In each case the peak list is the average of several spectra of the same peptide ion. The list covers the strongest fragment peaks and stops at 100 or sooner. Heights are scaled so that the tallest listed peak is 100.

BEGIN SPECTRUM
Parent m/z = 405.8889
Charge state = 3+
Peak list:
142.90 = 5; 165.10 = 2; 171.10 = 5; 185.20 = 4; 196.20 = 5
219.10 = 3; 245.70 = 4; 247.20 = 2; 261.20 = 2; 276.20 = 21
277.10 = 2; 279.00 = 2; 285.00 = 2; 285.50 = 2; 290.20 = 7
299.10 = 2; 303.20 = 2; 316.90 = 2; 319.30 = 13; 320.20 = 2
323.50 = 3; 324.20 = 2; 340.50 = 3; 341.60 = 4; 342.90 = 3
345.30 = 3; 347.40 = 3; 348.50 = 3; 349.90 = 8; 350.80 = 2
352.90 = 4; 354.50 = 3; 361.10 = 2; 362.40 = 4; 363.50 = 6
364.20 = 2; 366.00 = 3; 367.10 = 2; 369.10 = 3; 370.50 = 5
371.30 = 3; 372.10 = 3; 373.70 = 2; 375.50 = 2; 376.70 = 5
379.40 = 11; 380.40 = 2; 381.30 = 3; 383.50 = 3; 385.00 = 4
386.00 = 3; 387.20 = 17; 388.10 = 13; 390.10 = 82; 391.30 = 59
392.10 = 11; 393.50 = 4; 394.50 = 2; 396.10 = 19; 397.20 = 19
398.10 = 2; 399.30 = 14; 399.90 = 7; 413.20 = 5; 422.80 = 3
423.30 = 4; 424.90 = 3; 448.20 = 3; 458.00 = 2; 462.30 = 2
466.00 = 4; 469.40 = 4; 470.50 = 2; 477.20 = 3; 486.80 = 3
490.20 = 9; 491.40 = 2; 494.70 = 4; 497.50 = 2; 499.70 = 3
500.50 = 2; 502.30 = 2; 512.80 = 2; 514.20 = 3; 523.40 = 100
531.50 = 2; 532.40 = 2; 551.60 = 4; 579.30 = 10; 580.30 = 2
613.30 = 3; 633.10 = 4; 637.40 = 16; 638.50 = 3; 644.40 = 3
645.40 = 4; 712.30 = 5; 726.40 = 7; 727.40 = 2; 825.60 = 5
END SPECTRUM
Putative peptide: GLDHGVFVPFK
Confidence: almost certain, 99%
Mods: none; Chemical formula: C59H86N14O14; Matched intensity: 41%; Cleavages seen: 6 of 10; Protein's organism: Schizosaccharomyces pombe; Residues whose order the peaks leave open: D3-H4, G5-V6, P9-K11
Peaks accounted for: 171.10 [b(2)], 276.20 [y(2)-H2O], 319.30 [y(5) 2+], 387.20 [y(10) 3+], 391.30 [y(3)], 392.10 [y(3) iso1], 423.30 [b(4)], 490.20 [y(4)], 491.40 [y(4) iso1], 523.40 [y(9) 2+], 579.30 [b(6)], 580.30 [b(6) iso1], 637.40 [y(5)], 638.50 [y(5) iso1], 726.40 [b(7)], 727.40 [b(7) iso1]

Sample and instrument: In terms of species, the sample is from Schizosaccharomyces pombe. Frag. method: CID. Expect fragment mass errors of up to 0.5 m/z.